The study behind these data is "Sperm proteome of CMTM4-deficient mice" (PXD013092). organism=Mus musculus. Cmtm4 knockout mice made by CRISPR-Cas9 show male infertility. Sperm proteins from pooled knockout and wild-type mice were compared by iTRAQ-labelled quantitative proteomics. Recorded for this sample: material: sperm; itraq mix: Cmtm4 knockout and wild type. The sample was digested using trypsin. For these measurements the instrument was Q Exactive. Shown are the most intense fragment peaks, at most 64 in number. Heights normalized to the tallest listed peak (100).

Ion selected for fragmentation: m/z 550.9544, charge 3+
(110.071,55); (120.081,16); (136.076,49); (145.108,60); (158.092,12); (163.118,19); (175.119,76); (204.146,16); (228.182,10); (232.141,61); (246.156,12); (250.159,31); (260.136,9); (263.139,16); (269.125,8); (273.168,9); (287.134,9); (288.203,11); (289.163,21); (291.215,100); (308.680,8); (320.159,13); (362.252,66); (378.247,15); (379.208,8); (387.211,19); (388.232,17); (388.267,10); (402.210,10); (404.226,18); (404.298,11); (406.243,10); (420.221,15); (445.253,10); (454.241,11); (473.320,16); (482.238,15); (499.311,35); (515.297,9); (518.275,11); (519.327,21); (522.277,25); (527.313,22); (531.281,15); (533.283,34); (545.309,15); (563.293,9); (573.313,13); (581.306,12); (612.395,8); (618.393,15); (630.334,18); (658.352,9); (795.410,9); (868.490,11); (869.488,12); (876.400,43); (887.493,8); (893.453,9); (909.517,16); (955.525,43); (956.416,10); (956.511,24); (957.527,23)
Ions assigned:
* 291.215 = y1+ +K(itraq4)
* 362.252 = y2+ +A
* 499.311 = y3+ +H
* 250.159 = y3++
* 612.395 = y4+ +L
* 388.232 = y5++ +Y
* 273.168 = b1+ +(itraq4)-Q
* 445.253 = b3+ +TA
* 573.313 = b4+ +Q
* 630.334 = b5+ +G
* 876.400 = b7+ +MD
* 110.071 = H immonium
* 136.076 = Y immonium
* 145.108 = cleaved tag
Best match: (itraq4)-QTAQGMDYLHAK(itraq4)
How sure: secure, 99%
PTMs: an iTRAQ 4-plex tag on the N-terminus and an iTRAQ 4-plex tag on K12
Chemical formula: C66[13C]6H115N19[15N]2O21S
Monoisotopic mass: 1649.8439 Da
Bond coverage: 9 of 11
Neutral mass: 1649.841 Da